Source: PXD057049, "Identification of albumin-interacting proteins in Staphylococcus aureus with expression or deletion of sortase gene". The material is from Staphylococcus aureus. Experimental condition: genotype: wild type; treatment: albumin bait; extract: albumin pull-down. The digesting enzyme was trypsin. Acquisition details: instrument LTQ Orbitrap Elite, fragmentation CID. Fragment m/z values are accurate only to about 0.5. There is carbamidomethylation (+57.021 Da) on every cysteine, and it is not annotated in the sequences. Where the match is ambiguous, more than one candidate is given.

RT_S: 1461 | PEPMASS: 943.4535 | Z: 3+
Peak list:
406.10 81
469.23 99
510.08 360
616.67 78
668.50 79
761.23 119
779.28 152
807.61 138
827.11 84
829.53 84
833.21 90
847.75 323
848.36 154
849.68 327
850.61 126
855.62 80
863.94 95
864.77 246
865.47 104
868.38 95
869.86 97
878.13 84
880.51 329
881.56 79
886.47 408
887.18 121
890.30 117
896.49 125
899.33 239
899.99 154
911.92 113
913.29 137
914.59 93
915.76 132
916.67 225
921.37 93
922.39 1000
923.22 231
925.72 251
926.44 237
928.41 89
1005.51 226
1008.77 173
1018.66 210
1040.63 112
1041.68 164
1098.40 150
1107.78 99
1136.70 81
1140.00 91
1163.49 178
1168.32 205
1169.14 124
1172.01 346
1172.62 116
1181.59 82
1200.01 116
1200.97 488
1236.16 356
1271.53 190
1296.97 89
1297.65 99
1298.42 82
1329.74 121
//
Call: TADAAGM[Oxidation]DAVIM[Oxidation]EKGTTDPYQDKVLR, fairly high, 90%
Mods: oxidation on M7 and oxidation on M12
Formula: C118H194N32O44S2
Bond coverage: 12 of 25
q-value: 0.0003
Neutral mass: 2827.339 Da
Residues whose order the peaks leave open: T1-A2, D3-A5, V10-I11, M12-E13, K14-G15, Y20-R26
Peak annotations: 469.23 b6-H2O, 510.08 y8 2+, 668.50 y11 2+, 761.23 y13 2+, 847.75 y23 3+ or b24 3+, 848.36 b17 2+, 886.47 y24 3+, 899.33 y15 2+, 921.37 y7, 1005.51 y17 2+, 1018.66 y8, 1040.63 y18 2+, 1098.40 y19 2+, 1172.01 y20 2+, 1200.01 y21 2+, 1271.53 y23 2+ or b24 2+